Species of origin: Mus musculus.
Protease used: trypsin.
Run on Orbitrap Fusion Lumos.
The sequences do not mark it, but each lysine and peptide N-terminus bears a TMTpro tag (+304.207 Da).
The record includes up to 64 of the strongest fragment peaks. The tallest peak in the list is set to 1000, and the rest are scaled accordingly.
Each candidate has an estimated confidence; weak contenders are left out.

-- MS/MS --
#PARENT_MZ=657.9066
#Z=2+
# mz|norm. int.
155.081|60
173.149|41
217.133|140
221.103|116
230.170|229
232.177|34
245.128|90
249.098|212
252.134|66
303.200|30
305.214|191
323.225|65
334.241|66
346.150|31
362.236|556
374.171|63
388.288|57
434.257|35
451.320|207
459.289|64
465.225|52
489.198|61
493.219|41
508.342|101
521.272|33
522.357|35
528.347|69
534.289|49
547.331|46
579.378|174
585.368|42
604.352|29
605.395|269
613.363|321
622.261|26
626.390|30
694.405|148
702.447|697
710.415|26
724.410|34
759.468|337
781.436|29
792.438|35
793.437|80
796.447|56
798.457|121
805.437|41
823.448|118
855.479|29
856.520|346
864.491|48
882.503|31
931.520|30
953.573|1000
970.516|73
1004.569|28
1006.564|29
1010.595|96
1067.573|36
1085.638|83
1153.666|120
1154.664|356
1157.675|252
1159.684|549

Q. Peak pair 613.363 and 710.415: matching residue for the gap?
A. That is a gap of 97.052, so it matches proline (P) (residue mass 97.053).

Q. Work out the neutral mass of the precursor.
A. Take the m/z, subtract 1.00728, multiply what remains by 2, and you get 1313.799 Da.

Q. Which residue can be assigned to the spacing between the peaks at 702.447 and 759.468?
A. The gap comes to 57.021. The residue that fits is glycine (G), residue mass 57.021.

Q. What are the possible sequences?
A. GPPGPPGK (very strong)

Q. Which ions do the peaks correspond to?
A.
* 155.081 = internal PG
* 252.134 = internal PPG
* 305.214 = whole tag
* 334.241 = a1
* 362.236 = b1
* 451.320 = y1
* 459.289 = b2
* 508.342 = y2
* 528.347 = a3
* 585.368 = a4
* 605.395 = y3
* 613.363 = b4
* 702.447 = y4
* 710.415 = b5
* 759.468 = y5
* 856.520 = y6
* 864.491 = b7
* 953.573 = y7